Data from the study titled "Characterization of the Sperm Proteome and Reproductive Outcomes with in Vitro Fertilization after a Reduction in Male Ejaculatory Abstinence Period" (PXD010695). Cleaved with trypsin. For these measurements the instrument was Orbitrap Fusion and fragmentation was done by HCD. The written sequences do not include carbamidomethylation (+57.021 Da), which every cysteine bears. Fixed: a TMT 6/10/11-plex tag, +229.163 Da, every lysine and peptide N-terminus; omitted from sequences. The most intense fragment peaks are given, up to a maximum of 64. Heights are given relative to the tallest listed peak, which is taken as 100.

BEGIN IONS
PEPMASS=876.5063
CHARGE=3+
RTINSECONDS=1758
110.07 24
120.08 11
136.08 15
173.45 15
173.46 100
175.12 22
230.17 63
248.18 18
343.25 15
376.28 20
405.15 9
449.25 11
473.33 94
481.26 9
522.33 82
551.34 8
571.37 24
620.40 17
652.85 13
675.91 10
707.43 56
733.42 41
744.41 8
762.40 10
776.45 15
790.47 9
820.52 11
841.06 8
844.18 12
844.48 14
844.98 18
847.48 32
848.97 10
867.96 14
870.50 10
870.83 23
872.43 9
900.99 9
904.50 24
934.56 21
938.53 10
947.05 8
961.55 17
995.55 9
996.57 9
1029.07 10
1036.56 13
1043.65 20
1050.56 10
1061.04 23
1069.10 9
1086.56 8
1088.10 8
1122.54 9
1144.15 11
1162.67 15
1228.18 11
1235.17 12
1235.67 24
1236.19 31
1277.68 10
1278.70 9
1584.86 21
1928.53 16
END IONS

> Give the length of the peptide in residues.
Residues: 17.

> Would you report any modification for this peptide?
Yes. On the peptide: deamidation on N5.

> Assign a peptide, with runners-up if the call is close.
IIDKN[Deamidated]GIHDLDNISFPK
Chance of being right: 0.99

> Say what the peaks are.
110.07 = Imm-H | 120.08 = Imm-F | 230.17 = intact tag | 343.25 = b1 | 376.28 = y1 | 473.33 = y2 | 522.33 = b5²⁺ | 571.37 = b3 | 620.40 = y3 | 675.91 = b8²⁺ | 707.43 = y4 | 733.42 = b9²⁺ | 820.52 = y5 | 847.48 = b11²⁺ | 870.50 = p-H2O³⁺ | 870.83 = p-NH3³⁺ | 904.50 = b12²⁺ | 934.56 = y6 | 995.55 = b14-H2O²⁺ | 1029.07 = y14²⁺ | 1043.65 = b5 | 1069.10 = b15-H2O²⁺ | 1162.67 = y8 | 1277.68 = y9 | 1584.86 = y12